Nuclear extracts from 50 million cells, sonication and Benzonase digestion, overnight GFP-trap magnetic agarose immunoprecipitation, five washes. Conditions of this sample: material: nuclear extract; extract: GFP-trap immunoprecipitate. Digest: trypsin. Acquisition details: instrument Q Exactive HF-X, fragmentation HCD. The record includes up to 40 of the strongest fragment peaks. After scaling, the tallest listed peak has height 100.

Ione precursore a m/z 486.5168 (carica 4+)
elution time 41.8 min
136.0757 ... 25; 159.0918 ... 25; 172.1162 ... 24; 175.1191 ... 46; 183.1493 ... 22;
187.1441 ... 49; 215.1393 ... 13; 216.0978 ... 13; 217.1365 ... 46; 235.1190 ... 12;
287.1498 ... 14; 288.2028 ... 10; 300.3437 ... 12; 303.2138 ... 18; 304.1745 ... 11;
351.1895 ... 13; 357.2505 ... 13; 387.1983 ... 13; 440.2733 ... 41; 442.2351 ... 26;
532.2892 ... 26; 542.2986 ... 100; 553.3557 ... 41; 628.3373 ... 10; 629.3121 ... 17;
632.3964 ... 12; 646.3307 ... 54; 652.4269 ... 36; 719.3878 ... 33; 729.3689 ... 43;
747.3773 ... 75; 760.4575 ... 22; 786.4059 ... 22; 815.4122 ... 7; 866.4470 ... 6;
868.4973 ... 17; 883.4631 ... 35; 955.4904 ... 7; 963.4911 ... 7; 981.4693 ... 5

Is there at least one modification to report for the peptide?
The answer is no.

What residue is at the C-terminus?
Lysine (K).

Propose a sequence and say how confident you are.
FRLDNTLGGTSEVIHRK (prob. 99%)

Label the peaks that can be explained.
303.2138 y2, 440.2733 y3, 553.3557 y4, 652.4269 y5, 868.4973 y7, 542.2986 y10^2, 304.1745 b2, 532.2892 b4, 646.3307 b5, 747.3773 b6, 287.1498 b2-NH3, 729.3689 b6-H2O, 719.3878 a6, 187.1441 TL-CO internal, 215.1393 TL internal, 216.0978 NT internal

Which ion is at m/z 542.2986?
It is y10^2 at m/z 542.2986: the last 10 residues (GGTSEVIHRK), charge 2+.

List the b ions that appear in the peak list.
b2, b4, b5 and b6.

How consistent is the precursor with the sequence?
That is an error of -0.2 ppm, since the calculated m/z is 486.5169.

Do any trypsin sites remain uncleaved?
The chain stayed uncut after R2 and R16, which makes 2.